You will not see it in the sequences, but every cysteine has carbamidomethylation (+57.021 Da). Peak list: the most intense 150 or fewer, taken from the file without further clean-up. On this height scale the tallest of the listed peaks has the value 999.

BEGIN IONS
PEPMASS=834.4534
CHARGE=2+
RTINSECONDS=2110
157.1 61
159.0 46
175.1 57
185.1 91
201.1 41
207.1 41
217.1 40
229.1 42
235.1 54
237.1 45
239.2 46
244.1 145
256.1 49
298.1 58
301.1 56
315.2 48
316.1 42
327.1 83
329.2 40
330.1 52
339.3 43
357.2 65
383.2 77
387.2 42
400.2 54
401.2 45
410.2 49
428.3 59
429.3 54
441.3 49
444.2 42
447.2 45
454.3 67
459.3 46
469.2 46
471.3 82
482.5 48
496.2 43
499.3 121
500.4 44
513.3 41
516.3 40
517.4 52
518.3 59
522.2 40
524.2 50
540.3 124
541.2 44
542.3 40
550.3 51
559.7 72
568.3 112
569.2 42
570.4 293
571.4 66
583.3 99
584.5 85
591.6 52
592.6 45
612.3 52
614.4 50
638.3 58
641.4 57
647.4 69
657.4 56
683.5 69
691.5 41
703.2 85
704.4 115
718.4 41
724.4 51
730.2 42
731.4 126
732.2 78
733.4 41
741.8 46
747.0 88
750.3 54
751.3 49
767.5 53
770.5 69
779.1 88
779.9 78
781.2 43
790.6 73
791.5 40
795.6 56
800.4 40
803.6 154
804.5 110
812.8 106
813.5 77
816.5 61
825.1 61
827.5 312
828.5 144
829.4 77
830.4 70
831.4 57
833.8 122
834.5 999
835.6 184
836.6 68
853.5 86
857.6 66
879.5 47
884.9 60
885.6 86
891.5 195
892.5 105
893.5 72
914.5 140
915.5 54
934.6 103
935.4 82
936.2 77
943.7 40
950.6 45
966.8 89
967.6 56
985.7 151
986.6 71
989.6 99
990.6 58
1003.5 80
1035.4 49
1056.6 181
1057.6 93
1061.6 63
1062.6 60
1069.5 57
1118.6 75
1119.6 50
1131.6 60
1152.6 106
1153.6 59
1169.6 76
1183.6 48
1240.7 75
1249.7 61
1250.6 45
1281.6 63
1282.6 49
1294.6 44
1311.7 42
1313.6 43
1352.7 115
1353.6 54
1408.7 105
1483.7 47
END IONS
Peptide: GDALAAIAAGSSIPTGAPK
Certainty: 99%
Other contenders: n/a
Modified residues: none
Calculated mass: 1666.8890 Da
Bond coverage: 10 of 18
Measured neutral mass: 1666.892 Da
Stretches of unproven order: G1-L4, S12-I13, P14-G16, A17-K19
Labelled peaks: 244.1 = b3 or y2 | 315.2 = y3 | 329.2 = a4 | 339.3 = b4-H2O | 357.2 = b4 | 400.2 = a5 | 410.2 = b5-H2O | 428.3 = b5 | 471.3 = a6 | 499.3 = b6 | 500.4 = b6 isotope | 570.4 = y6 | 571.4 = y6 isotope | 612.3 = b7 | 770.5 = y8 | 857.6 = y9 | 914.5 = y10 | 915.5 = y10 isotope | 985.7 = y11 | 986.6 = y11 isotope | 1056.6 = y12 | 1057.6 = y12 isotope | 1169.6 = y13 | 1240.7 = y14

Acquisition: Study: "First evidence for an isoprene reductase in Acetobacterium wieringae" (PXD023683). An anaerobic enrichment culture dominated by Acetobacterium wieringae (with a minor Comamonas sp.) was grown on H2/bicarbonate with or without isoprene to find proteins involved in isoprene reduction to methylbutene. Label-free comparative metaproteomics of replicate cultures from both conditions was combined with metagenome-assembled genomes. Sample details: organism: enrichment culture (Acetobacterium wieringae and Comamonas sp.); material: cells; medium: H2/bicarbonate minimal medium; treatment: isoprene; time: 10 days. Digest: trypsin. Peptides were fragmented with HCD and the spectra were recorded on Orbitrap Fusion Lumos. Fragment m/z values are accurate only to about 0.5.